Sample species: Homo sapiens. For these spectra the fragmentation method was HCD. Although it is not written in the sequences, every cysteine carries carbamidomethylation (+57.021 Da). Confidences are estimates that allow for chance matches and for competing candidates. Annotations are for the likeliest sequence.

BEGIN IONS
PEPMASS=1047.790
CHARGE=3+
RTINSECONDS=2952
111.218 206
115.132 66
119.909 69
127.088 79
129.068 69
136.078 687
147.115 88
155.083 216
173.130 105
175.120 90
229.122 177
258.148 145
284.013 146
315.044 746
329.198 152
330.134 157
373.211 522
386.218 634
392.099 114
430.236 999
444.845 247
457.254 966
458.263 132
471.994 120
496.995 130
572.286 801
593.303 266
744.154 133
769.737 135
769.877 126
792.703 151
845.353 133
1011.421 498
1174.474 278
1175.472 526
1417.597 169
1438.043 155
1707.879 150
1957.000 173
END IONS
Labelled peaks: [(147.115, "y1 +K"), (373.211, "y3 +PE"), (430.236, "y4 +G"), (593.303, "y5 +Y"), (1011.421, "y9"), (1174.474, "y10 +Y"), (258.148, "y2-H2O"), (330.134, "int. EEA"), (136.078, "Y immonium")]
Match: MN(deam)ERKCVEEAYSLLNEYGDDMYGPEK
Estimated probability: 40%
Alternative assignments: MNERKCVEEAYSLLN(deam)EYGDDMYGPEK, probability 10%; MNERKCVEEAYSLLNEYGDDMYGPEK picked at isotope +1, probability 10%
Precursor neutral mass: 3140.348 Da